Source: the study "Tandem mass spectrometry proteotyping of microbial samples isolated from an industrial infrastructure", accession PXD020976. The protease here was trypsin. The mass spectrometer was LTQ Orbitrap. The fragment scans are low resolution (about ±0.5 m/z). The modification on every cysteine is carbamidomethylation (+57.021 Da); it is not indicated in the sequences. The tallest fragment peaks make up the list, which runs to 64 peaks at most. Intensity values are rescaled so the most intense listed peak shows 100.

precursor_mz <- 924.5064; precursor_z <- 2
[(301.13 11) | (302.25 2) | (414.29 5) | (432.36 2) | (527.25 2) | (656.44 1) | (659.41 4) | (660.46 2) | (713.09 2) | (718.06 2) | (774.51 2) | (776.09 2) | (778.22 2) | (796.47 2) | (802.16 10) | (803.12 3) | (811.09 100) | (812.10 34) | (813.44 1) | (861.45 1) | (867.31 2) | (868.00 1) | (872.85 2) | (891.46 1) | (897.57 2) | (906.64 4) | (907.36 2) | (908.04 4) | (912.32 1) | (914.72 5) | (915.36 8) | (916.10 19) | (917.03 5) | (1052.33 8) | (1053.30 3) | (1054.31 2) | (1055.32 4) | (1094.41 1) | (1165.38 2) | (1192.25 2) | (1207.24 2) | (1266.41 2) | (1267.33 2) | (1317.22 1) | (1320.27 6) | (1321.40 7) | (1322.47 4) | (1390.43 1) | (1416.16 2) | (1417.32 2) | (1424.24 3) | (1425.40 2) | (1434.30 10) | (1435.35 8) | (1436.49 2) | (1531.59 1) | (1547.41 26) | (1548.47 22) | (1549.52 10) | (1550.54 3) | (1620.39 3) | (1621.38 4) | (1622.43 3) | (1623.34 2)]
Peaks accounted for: y3 +PGK (301.13) | y4 +L (414.29) | y9 (1052.33) | y10 +I (1165.38) | y15^2 (811.09) | b8 (796.47) | b12 (1321.40) | b13 +I (1434.30) | b14 +L (1547.41) | y15-H2O^2 or y15-NH3^2 (802.16) | y9+i (1053.30) | b12+i (1322.47) | b13+i (1435.35) | b14+i (1548.47)
Best candidate: NIPVGTTIHCVEILPGK
Confidence: firm, 99%
Not ruled out: -
Elemental formula: C82H138N22O24S; Theoretical neutral mass: 1846.9975 Da; Share of listed intensity explained: 55%; Precursor neutral mass: 1846.998 Da; Residues whose order the peaks leave open: N1-I2, P3-T7, H9-E12, P15-K17